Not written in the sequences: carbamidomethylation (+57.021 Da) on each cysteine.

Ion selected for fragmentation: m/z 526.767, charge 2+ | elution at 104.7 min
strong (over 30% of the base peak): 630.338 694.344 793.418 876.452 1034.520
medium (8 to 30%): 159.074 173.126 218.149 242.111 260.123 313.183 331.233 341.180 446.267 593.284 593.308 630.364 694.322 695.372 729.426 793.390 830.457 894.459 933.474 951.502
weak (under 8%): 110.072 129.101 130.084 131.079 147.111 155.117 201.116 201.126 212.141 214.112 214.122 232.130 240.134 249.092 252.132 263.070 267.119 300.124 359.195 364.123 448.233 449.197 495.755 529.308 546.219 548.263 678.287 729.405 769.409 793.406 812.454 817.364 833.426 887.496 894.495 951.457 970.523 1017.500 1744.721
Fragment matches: [(147.111, "y1"), (218.149, "y2"), (331.233, "y3"), (446.267, "y4"), (593.284, "y5"), (694.344, "y6"), (793.418, "y7"), (894.459, "y8"), (951.502, "y9"), (159.074, "b2"), (260.123, "b3"), (359.195, "b4"), (129.101, "y1-H2O"), (130.084, "y1-NH3"), (201.126, "y2-NH3"), (630.338, "y6-CH4SO"), (729.405, "y7-CH4SO"), (830.457, "y8-CH4SO"), (876.452, "y8-H2O"), (933.474, "y9-H2O"), (242.111, "b3-H2O"), (341.180, "b4-H2O"), (817.364, "b8-H2O"), (131.079, "a2"), (232.130, "a3"), (249.092, "internal TM(ox)"), (263.070, "internal M(ox)D")]
Interpretation: TGTVTM(ox)DIAK (99%)
PTMs: oxidation on M6; Molecular formula: C43H77N11O17S; Bonds covered: 9 of 9; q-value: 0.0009; Source protein: Large ribosomal subunit protein uL1 (rplA, P56029); Observed mass: 1051.519 Da; Residues whose order the peaks leave open: none

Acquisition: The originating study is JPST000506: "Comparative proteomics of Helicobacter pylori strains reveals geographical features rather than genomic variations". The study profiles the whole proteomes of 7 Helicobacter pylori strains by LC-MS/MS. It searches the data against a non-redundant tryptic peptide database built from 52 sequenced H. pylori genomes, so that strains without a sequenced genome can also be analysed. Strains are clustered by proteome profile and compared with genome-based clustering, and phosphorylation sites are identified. The sample: organism: Helicobacter pylori. Digestion: trypsin.